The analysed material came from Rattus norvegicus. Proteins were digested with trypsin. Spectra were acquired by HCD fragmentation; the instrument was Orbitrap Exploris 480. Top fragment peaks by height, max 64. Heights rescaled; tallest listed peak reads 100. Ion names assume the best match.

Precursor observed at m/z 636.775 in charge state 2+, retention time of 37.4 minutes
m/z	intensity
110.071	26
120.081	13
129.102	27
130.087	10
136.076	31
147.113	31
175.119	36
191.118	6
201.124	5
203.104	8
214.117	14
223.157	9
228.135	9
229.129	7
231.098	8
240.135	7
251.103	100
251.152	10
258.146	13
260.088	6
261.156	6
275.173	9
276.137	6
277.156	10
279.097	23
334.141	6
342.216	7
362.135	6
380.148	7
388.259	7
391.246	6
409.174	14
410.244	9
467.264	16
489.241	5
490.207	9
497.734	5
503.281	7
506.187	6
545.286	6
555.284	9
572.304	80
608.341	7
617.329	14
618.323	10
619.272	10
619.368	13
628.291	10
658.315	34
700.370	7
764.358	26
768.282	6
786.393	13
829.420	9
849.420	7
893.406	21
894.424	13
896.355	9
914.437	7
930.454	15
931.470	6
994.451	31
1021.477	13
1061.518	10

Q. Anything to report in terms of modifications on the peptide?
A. Yes, this peptide carries oxidation on M5.

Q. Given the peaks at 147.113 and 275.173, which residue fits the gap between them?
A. That is a gap of 128.060, so it matches glutamine (Q) (residue mass 128.059).

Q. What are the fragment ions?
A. y1 +K 147.113, y2 +Q 275.173, y3 +L 388.259, y4 +D 503.281, y5 +N 617.329, y6 +M[Oxidation] 764.358, y7 +E 893.406, y8 +T 994.451, y8²⁺ 497.734, b2 +DY 279.097, b3 +T 380.148, y1-H2O 129.102, y1-NH3 130.087, y2-NH3 258.146, y8-CH4SO 930.454, b3-H2O 362.135, a2 251.103, immonium Y 136.076

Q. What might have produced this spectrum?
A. DYTEM[Oxidation]NDLQK
Estimated confidence: 99%

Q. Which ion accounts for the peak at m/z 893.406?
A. Peak at m/z 893.406, assigned y7: the last 7 residues (EMNDLQK), charge 1+.

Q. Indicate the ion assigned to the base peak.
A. Identity of m/z 251.103: a2 - the first 2 residues (DY), charge 1+, minus CO.

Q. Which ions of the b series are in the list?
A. b2 and b3.